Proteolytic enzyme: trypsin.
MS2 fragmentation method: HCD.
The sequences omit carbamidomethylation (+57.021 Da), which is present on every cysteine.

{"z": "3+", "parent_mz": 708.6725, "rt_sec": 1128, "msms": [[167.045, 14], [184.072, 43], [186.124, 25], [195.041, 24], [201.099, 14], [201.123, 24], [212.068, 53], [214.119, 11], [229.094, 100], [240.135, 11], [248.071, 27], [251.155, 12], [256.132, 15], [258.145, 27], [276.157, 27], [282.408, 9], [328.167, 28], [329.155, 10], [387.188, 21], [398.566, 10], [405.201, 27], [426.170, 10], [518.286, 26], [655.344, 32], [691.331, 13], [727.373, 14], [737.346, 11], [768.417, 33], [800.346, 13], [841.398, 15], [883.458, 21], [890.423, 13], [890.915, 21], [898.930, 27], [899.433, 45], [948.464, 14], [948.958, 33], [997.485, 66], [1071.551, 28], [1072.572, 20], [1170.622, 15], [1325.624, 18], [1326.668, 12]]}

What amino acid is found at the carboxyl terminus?
K (lysine).

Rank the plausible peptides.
{"NNVDNNKDNVNDLHIEEK": "almost certain"}

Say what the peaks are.
276.157 → y2 +EK
405.201 → y3 +E
518.286 → y4 +I
655.344 → y5 +H
883.458 → y7 +DL
727.373 → y12^2
898.930 → y15^2 +DNN
948.464 → y16^2 +V
229.094 → b2 +NN
328.167 → b3 +V
258.145 → y2-H2O
387.188 → y3-H2O
890.423 → y15-NH3^2
212.068 → b2-NH3
426.170 → b4-NH3
201.099 → a2
186.124 → int(NV-CO)
214.119 → int(NV)
899.433 → y15^2+i

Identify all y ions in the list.
y2, y3, y4, y5, y7, y12, y15 and y16.

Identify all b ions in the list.
b2 and b3.